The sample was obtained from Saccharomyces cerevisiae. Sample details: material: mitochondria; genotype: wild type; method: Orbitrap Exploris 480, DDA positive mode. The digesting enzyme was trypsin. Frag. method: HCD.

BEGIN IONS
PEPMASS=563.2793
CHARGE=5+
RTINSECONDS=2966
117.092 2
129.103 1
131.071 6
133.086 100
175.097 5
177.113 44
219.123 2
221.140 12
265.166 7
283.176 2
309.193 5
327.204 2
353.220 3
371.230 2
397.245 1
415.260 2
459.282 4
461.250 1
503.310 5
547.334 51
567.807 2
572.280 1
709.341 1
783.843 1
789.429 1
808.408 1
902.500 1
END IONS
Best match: SKEQEDPHAIAEDDIVNIVHDAPNR
Reliability: tentative
Peak annotations:
567.807,y10^2
808.408,y7
709.341,y6
461.250,y8^2
572.280,y5